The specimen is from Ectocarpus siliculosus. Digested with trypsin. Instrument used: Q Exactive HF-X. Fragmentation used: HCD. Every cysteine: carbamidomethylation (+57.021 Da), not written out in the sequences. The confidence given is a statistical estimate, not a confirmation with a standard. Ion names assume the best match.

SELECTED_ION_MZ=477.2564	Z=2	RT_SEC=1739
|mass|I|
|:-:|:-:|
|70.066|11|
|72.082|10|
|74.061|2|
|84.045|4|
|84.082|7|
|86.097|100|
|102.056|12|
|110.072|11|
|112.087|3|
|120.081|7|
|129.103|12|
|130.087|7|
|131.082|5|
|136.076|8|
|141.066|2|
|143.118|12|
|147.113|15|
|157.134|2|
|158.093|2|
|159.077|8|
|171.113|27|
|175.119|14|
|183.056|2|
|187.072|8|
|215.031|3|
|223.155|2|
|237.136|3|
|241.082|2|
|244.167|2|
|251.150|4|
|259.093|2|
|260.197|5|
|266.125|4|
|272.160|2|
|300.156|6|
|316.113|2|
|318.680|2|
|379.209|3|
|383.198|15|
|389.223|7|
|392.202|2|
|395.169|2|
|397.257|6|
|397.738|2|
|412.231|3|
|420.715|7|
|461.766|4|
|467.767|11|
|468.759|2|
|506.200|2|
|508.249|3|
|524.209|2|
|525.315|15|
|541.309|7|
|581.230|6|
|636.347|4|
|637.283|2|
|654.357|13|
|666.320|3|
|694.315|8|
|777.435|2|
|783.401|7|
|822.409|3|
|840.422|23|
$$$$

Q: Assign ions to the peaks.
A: y1 +K (147.11) | y2 +I (260.20) | y3 +H (397.26) | y5 +GA (525.32) | y6 +E (654.36) | y7 +E (783.40) | y7^2+ (392.20) | y8 +G (840.42) | y8^2+ (420.72) | b2 +LG (171.11) | b3 +E (300.16) | b7 (694.32) | y1-18 (129.10) | y1-17 (130.09) | y6-18 (636.35) | y6-18^2+ (318.68) | y7-18^2+ (383.20) | y8-18 (822.41) | a2 (143.12) | a3 (272.16) | a7 (666.32) | internal-GE-28 (159.08) | internal-GE (187.07) | internal-HI-28 (223.16) | internal-EE-18 (241.08) | internal-HI (251.15) | internal-EE (259.09) | internal-GAH (266.13) | internal-GEE (316.11) | internal-GAHI (379.21) | internal-EGAH (395.17) | immonium E-18 (84.05) | immonium K-17 (84.08) | immonium L/I (86.10) | immonium E (102.06) | immonium H (110.07)

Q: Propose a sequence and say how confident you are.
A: LGEEGAHIK (prob. 99%)

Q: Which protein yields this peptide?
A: Pyruvate kinase (Esi_0349_0012, D7FYR2), residues 231 to 239.

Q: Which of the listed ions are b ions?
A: b2, b3 and b7.

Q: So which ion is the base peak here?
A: m/z 86.097 is immonium L/I: the immonium ion of leucine or isoleucine.